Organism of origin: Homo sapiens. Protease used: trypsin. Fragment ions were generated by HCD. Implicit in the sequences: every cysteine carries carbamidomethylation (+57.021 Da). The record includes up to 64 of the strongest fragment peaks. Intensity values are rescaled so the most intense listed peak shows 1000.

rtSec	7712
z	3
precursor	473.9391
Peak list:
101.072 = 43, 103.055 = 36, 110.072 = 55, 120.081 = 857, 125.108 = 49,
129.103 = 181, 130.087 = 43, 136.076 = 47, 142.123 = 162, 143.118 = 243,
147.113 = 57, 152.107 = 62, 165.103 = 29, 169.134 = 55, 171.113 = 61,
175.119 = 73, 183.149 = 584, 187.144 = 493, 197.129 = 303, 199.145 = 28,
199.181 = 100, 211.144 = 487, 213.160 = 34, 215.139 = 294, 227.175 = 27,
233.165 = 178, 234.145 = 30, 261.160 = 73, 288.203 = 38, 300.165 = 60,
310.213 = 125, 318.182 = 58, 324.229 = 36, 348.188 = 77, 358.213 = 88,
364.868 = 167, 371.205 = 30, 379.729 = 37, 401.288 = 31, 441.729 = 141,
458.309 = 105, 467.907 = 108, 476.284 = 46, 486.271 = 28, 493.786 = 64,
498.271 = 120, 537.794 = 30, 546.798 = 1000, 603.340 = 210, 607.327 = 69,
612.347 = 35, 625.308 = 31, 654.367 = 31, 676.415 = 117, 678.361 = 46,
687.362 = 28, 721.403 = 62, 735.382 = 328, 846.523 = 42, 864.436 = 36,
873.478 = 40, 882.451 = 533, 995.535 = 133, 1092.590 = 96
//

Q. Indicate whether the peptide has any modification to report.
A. No, there is none to report.

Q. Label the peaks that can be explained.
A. y1 = 147.113 | y2 = 234.145 | y4 = 348.188 | y5 = 476.284 | y6 = 607.327 | y7 = 678.361 | y8 = 735.382 | y9 = 882.451 | y9 2+ = 441.729 | y10 = 995.535 | y10 2+ = 498.271 | y11 = 1092.590 | y11 2+ = 546.798 | y11 3+ = 364.868 | y12 2+ = 603.340 | b2 = 215.139 | y1-H2O = 129.103 | y1-NH3 = 130.087 | y9-H2O = 864.436 | y11-H2O 2+ = 537.794 | b2-H2O = 197.129 | b3-H2O = 310.213 | a2 = 187.144 | internal-LP-CO = 183.149 | internal-LP = 211.144 | internal-LF-CO = 233.165 | internal-LF = 261.160 | internal-LFG = 318.182 | internal-LPL = 324.229 | internal-PLF = 358.213 | internal-PLFGA = 486.271 | imm(F) = 120.081

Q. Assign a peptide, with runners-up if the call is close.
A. LTLPLFGAMKGGSK (confidence 99%)